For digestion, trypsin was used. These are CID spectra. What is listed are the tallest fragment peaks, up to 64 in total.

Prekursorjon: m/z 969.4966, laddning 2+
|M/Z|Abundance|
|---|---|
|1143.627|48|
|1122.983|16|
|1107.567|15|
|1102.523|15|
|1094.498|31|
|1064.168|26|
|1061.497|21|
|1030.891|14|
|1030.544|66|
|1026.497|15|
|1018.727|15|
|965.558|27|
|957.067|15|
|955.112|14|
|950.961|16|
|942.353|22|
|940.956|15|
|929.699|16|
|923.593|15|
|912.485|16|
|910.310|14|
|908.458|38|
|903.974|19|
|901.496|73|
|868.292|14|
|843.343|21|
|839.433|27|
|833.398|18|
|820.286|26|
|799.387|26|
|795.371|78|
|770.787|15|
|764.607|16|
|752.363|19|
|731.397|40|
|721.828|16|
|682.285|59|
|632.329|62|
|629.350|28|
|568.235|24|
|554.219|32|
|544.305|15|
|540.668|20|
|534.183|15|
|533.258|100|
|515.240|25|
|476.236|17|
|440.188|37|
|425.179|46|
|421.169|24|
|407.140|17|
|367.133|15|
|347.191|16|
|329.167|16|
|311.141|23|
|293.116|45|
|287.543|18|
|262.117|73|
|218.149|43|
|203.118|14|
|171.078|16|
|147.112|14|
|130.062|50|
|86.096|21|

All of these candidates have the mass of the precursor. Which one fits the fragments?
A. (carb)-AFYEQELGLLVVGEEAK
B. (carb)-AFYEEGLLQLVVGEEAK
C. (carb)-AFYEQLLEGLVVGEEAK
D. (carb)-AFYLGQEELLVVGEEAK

C fits best.

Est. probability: 0.90
Ions assigned: 147.112 y1; 218.149 y2; 347.191 y3; 476.236 y4; 533.258 y5; 632.329 y6; 731.397 y7; 901.496 y9; 1030.544 y10; 1143.627 y11; 912.485 y16++; 262.117 b2; 425.179 b3; 554.219 b4; 682.285 b5; 795.371 b6; 908.458 b7; 1094.498 b9; 515.240 y5-H2O; 903.974 y16-NH3++; 293.116 YE internal; 311.141 FY internal; 86.096 Imm-L/I